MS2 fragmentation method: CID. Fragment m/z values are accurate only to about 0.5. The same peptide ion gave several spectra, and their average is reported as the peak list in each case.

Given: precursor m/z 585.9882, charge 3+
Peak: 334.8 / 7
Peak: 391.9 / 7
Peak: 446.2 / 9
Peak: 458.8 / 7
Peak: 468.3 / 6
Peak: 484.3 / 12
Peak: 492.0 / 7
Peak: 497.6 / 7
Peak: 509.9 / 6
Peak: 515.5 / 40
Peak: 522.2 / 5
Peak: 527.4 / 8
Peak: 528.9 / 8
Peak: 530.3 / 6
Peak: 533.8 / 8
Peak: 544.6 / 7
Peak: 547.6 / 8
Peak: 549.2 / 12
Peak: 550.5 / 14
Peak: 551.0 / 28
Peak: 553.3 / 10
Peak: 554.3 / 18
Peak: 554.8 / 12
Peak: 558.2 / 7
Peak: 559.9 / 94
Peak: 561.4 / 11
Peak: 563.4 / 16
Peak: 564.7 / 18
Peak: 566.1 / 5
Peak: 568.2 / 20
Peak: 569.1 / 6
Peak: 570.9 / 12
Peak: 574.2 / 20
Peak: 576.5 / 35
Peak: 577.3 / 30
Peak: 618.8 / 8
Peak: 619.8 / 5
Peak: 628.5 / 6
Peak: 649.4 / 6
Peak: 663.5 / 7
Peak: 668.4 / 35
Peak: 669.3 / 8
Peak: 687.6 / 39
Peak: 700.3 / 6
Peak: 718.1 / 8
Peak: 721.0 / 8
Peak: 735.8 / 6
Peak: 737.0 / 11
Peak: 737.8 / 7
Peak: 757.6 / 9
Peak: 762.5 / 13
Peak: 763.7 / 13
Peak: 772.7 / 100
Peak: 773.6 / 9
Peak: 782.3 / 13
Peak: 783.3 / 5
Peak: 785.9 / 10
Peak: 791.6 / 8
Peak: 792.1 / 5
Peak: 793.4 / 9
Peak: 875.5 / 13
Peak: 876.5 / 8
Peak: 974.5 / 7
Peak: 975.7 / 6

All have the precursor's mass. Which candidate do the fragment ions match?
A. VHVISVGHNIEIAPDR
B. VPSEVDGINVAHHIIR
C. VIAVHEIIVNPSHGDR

C fits best.

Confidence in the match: 99%
Peak assignments: y4 484.3 | y14^3 515.5 | y5-18 or y15^3 553.3 | y10^2 or y5-17 554.3 | y11^2 618.8 | b6 649.4 | y6 668.4 | y6 iso1 669.3 | y12^2 687.6 | y13^2 737.0 | b7 762.5 | y14^2 772.7 | y7 782.3 | y7 iso1 783.3 | b15^2 791.6 | b8 875.5 | b8 iso1 876.5 | b9 974.5